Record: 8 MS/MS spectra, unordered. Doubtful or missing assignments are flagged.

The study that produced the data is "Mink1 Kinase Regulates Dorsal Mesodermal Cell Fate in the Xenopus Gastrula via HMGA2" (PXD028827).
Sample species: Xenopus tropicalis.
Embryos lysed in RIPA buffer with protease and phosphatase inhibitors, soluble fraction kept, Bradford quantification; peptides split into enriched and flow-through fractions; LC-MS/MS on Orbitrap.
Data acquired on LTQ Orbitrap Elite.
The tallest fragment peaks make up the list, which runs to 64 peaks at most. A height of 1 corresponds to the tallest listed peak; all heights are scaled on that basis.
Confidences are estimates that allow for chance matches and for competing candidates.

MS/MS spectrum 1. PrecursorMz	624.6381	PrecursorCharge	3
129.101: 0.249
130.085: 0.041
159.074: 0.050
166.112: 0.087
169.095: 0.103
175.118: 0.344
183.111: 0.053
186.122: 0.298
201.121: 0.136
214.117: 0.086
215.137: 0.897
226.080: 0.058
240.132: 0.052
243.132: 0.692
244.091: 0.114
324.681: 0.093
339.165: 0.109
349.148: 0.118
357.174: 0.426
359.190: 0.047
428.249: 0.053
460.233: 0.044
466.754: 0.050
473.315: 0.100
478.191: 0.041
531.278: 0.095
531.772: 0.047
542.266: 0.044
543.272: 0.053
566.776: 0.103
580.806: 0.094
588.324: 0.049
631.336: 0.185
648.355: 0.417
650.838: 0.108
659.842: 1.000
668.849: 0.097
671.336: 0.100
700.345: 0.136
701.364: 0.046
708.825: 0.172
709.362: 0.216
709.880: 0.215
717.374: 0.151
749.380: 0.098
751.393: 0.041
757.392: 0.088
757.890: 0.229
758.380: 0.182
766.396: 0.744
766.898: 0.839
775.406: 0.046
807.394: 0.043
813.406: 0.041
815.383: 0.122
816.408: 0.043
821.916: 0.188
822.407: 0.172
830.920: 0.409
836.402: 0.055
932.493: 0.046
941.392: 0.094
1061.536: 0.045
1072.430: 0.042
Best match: IENVGTVESKS[Phospho]PYGRR 0.85 / IENVGTVES[Phospho]KSPYGRR 0.10
Positional isomers that this scan does not fully resolve.
Modifications: phosphorylation on S11
Chemical formula: C76H127N24O29P
Bonds covered: 6 of 15
Peak identities (first sequence): 659.842 = y12-H3PO4++, 215.137 = a2, 766.898 = y14-H3PO4++ isotope, 766.396 = y14-H3PO4++, 243.132 = b2, 357.174 = b3, 648.355 = y5, 830.920 = y15-H3PO4++, 175.118 = y1, 186.122 = int(NV-CO), 709.362 = y13-H3PO4++, 631.336 = y5-NH3, 708.825 = y12++, 717.374 = y6-H3PO4, 201.121 = int(TV), 815.383 = y14++, 244.091 = int(EN), 339.165 = b3-H2O, 531.278 = y9-H3PO4++, 580.806 = y10-H3PO4++, 324.681 = y5++, 166.112 = y2++, 214.117 = int(NV), 226.080 = int(EN-H2O), 183.111 = int(TV-H2O), 159.074 = int(GT), 466.754 = y8-H3PO4++, 359.190 = y6-H3PO4++, 531.772 = y9-H3PO4++ isotope, 932.493 = y8-H3PO4, 1061.536 = y9-H3PO4

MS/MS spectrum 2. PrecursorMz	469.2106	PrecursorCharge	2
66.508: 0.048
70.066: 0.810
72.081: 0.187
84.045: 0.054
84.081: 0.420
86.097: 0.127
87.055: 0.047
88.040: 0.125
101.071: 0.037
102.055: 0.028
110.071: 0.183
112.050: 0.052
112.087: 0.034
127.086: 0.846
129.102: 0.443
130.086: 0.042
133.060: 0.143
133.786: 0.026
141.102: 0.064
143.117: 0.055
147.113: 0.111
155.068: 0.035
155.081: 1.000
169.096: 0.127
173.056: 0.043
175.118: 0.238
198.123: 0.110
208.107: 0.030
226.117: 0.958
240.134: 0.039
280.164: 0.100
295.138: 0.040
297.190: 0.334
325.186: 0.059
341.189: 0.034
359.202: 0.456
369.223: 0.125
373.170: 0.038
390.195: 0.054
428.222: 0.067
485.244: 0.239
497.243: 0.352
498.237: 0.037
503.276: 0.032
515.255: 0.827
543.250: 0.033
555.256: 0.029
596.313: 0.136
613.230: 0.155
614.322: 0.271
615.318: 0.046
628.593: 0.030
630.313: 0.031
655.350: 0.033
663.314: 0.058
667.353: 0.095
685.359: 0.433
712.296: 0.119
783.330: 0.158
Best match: GPAVSS[Phospho]PSR 0.85 / GPAVS[Phospho]SPSR 0.10
Positional isomers that this scan does not fully resolve.
Modifications: phosphorylation on S6
Chemical formula: C35H61N12O16P
Bonds covered: 5 of 8
Peak identities (first sequence): 155.081 = b2, 226.117 = b3, 127.086 = a2, 515.255 = y5-H3PO4, 70.066 = Imm-P, 359.202 = y3, 685.359 = y7-H3PO4, 297.190 = a4, 614.322 = y6-H3PO4, 175.118 = y1, 72.081 = Imm-V, 783.330 = y7, 613.230 = y5, 169.096 = int(PA), 712.296 = y6, 198.123 = a3, 428.222 = y4-H3PO4, 141.102 = int(PA-CO), 325.186 = b4, 615.318 = y6-H3PO4 isotope, 341.189 = y3-H2O, 112.087 = Imm-R-NH3, 208.107 = b3-H2O

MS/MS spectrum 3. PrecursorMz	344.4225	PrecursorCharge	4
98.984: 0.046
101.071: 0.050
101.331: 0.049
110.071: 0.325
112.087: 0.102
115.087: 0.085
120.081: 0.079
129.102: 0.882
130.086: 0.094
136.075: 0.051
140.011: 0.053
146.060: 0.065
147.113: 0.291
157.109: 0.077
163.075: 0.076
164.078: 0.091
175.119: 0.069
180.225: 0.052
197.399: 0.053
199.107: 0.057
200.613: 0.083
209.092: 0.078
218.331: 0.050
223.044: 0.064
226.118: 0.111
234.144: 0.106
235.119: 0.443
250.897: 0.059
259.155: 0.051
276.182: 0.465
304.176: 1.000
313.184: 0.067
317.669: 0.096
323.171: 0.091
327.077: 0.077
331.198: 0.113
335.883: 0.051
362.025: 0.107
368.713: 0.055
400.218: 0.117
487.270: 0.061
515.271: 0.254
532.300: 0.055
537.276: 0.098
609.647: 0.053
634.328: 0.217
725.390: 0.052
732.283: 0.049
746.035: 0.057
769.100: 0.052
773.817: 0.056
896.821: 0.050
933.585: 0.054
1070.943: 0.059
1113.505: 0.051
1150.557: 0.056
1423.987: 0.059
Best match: RFPNKPHS[Phospho]PSK 0.98
Modifications: phosphorylation on S8
Chemical formula: C58H92N19O18P
Bonds covered: 5 of 10
Peak identities: 304.176 = b2, 129.102 = y1-H2O, 276.182 = a2, 235.119 = int(PH), 110.071 = Imm-H, 147.113 = y1, 515.271 = b4, 634.328 = y6-H3PO4, 400.218 = y4-H3PO4, 331.198 = y3, 234.144 = y2, 112.087 = Imm-R-NH3, 537.276 = y5-H3PO4, 317.669 = y6-H3PO4++, 130.086 = y1-NH3, 200.613 = y4-H3PO4++, 120.081 = Imm-F, 313.184 = y3-H2O, 487.270 = a4

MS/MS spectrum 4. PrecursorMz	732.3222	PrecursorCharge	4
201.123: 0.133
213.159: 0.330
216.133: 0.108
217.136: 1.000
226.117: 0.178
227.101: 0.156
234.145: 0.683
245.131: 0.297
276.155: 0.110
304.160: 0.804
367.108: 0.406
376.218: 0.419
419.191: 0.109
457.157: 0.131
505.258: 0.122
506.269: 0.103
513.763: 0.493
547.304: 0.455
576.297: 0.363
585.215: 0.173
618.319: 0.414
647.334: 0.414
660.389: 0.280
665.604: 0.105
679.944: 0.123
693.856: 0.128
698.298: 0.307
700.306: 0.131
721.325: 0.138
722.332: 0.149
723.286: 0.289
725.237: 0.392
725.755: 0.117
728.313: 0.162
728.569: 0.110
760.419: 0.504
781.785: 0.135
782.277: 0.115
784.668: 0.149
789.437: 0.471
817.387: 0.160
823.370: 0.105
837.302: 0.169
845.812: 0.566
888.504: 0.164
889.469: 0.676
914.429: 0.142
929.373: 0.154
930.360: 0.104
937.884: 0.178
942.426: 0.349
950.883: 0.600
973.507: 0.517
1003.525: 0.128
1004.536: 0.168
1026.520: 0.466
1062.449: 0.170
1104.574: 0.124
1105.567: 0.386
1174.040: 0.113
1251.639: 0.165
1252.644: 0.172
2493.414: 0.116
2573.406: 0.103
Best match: unknown

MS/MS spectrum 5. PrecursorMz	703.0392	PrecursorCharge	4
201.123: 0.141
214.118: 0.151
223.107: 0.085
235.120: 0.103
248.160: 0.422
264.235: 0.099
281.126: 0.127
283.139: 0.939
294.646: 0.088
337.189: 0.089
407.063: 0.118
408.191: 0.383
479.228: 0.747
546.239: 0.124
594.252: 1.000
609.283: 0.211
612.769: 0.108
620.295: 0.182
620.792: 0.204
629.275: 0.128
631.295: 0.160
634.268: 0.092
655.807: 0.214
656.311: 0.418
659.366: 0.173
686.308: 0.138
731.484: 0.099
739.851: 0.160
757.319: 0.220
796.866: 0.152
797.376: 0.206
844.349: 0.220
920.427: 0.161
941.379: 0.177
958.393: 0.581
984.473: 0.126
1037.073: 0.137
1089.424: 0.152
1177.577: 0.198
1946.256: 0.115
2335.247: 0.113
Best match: none found

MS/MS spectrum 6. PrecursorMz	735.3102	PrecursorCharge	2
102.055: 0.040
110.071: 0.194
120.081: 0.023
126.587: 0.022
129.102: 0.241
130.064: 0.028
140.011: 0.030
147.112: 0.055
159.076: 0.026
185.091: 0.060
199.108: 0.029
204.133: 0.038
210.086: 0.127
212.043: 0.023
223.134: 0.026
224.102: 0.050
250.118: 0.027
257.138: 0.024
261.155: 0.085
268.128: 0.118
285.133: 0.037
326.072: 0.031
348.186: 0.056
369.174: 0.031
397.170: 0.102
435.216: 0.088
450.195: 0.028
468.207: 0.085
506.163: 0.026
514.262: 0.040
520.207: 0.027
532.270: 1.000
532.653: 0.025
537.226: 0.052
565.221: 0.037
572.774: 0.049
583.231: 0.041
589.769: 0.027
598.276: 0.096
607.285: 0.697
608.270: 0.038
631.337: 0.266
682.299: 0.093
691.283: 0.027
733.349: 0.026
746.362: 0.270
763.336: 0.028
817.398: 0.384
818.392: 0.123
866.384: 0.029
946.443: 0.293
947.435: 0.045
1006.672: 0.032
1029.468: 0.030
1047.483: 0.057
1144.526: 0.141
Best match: ASS[Phospho]PTEADVPSSGGK 0.98
Modifications: phosphorylation on S3
Chemical formula: C56H93N16O28P
Bonds covered: 13 of 14
Peak identities: 532.270 = y6, 607.285 = y13-H3PO4++, 817.398 = y9, 946.443 = y10, 746.362 = y8, 631.337 = y7, 129.102 = y1-H2O, 1144.526 = y12, 818.392 = y9 isotope, 435.216 = y5, 261.155 = y3, 185.091 = int(PS), 1047.483 = y11, 348.186 = y4, 147.112 = y1, 572.774 = y12++, 947.435 = y10 isotope, 102.055 = Imm-E, 514.262 = y6-H2O, 204.133 = y2, 326.072 = b3, 1029.468 = y11-H2O, 199.108 = int(PT), 691.283 = y14-NH3++, 506.163 = b5-H2O, 159.076 = b2

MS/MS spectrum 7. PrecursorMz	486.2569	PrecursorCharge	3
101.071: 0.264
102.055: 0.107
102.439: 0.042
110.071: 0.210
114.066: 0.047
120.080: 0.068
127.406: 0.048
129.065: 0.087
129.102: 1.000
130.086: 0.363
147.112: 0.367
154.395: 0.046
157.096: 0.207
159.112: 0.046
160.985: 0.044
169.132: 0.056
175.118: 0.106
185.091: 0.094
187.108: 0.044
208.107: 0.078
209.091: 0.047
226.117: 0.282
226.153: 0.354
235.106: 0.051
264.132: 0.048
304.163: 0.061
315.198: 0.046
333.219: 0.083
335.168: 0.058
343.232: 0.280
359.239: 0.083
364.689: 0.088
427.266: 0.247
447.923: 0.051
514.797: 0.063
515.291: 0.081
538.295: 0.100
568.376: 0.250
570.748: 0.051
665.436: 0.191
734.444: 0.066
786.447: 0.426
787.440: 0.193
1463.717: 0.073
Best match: KPSPQSS[Phospho]PPKPVK 0.75 / KPSPQS[Phospho]SPPKPVK 0.15 / KPS[Phospho]PQSSPPKPVK 0.05
Positional isomers that this scan does not fully resolve.
Peak identities (first sequence): 129.102 = y1-H2O, 147.112 = y1, 130.086 = y1-NH3, 226.153 = b2, 343.232 = y3, 101.071 = Imm-Q, 568.376 = y5, 157.096 = b3++, 665.436 = y6, 538.295 = b5, 333.219 = y6++, 304.163 = b6-H2O++

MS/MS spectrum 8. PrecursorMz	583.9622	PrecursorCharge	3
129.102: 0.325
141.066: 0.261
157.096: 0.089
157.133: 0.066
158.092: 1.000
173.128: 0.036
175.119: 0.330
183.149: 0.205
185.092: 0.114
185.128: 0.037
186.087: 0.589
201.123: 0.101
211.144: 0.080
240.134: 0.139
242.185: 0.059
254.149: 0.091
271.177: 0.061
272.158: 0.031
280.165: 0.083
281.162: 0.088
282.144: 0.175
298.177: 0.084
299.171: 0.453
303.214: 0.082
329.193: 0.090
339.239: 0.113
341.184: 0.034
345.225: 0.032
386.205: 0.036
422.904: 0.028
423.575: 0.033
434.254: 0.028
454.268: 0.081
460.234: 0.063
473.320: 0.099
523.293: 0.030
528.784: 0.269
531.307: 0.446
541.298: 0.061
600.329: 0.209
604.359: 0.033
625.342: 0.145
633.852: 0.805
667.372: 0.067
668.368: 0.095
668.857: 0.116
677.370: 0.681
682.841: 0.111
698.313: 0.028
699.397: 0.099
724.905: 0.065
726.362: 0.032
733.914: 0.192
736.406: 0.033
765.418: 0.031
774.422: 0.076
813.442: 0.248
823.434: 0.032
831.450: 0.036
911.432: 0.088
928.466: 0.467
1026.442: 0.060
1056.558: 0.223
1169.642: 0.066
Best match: NALSPLKDNVS[Phospho]PMKR 0.99
Modifications: phosphorylation on S11
Chemical formula: C71H125N22O25PS
Bonds covered: 8 of 14
Peak identities: 158.092 = a2, 633.852 = y11-H3PO4++, 677.370 = y12-H3PO4++, 186.087 = b2, 928.466 = y8-H3PO4, 299.171 = b3, 531.307 = y4, 175.119 = y1, 528.784 = y9-H3PO4++, 813.442 = y7-H3PO4, 1056.558 = y9-H3PO4, 600.329 = y5-H3PO4, 183.149 = int(PL-CO), 733.914 = y13-H3PO4++, 282.144 = b3-NH3, 185.092 = int(SP), 339.239 = int(PLK), 682.841 = y11++, 201.123 = int(LS), 699.397 = y6-H3PO4, 254.149 = int(ALS-H2O), 157.096 = int(SP-CO), 281.162 = b3-H2O, 298.177 = int(LSP), 280.165 = int(LSP-H2O), 303.214 = y2, 454.268 = int(PLKD), 211.144 = int(PL), 667.372 = int(PLKDNV), 157.133 = int(AL-CO), 1169.642 = y10-H3PO4, 271.177 = a3, 1026.442 = y8, 242.185 = int(LK), 185.128 = int(AL), 386.205 = b4, 173.128 = int(LS-CO), 726.362 = y12++, 272.158 = int(ALS), 434.254 = y3